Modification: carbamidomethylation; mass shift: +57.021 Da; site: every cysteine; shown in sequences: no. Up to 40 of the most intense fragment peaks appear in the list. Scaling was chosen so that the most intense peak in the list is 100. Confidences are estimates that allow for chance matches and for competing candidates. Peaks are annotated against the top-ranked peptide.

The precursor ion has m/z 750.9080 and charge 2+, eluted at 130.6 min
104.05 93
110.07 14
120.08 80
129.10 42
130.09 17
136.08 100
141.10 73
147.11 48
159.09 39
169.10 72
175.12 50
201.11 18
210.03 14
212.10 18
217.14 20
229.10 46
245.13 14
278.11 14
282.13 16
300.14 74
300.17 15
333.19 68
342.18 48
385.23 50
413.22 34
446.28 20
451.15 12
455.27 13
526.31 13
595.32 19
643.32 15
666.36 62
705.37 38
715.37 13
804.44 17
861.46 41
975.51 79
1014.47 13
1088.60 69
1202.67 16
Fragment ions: y1 +K at 147.11; y2 +W at 333.19; y3 +I at 446.28; y5 +CV at 705.37; y6 +V at 804.44; y7 +G at 861.46; y8 +N at 975.51; y9 +L at 1088.60; b2 +AP at 169.10; b3 +M at 300.14; b4 +I at 413.22; b5 +L at 526.31; y1-18 at 129.10; y1-17 at 130.09; b3-18 at 282.13; a2 at 141.10; a4 at 385.23; int. PM-28 at 201.11; int. MI-28 at 217.14; int. PM at 229.10; int. MI at 245.13; int. IW at 300.17; int. PMI at 342.18; int. PMIL at 455.27; imm M at 104.05; imm W at 159.09
Match: APMILNGVCVIWK (confidence 99%)
Calculated mass: 1499.7993 Da; Precursor mass error: +1.5 ppm; Explained intensity: 71%; Bonds covered: 10 of 12; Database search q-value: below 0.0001; Source protein: Core-binding factor subunit beta (CBFB, Q13951); Precursor neutral mass: 1499.801 Da; Order not shown by the fragments: A1-P2, C9-V10

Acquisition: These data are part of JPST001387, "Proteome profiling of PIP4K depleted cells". The sample was taken from Homo sapiens. Conditions of this sample: strain: U2OS; material: cells. Digestion protease: trypsin. Recorded on Q Exactive.